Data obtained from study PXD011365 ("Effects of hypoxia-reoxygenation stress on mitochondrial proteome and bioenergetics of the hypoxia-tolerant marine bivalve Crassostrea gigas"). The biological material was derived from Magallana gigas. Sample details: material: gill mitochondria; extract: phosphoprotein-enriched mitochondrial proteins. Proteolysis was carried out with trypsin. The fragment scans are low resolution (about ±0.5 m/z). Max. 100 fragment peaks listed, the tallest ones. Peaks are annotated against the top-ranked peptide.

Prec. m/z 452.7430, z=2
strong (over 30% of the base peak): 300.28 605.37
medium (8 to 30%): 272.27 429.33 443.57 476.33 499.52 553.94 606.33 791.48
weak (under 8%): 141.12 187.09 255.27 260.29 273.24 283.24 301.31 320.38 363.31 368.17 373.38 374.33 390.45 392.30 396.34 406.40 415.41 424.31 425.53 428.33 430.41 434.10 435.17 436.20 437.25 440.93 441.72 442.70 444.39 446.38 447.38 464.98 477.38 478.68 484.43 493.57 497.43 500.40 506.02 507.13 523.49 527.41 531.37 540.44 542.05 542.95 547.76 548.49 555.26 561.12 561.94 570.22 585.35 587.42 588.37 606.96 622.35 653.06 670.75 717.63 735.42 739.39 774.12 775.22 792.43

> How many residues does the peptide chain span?
Length: 7 residues.

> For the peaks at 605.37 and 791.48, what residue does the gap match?
The residue matching the gap of 186.11 is tryptophan (W), residue mass 186.08.

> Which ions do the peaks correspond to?
- 272.27: a(2)
- 283.24: b(2)-NH3
- 300.28: b(2)
- 363.31: y(3)
- 396.34: y(6)²⁺
- 429.33: b(3)
- 430.41: b(3) isotope
- 443.57: parent-H2O²⁺
- 476.33: y(4)
- 477.38: y(4) isotope
- 587.42: y(5)-H2O
- 605.37: y(5)
- 606.33: y(5) isotope
- 791.48: y(6)
- 792.43: y(6) isotope

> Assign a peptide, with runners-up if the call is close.
LWEISEK
Estimated confidence: 0.95
Also possible: -

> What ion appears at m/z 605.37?
That's y(5) at m/z 605.37, in other words the last 5 residues (EISEK), charge 1+.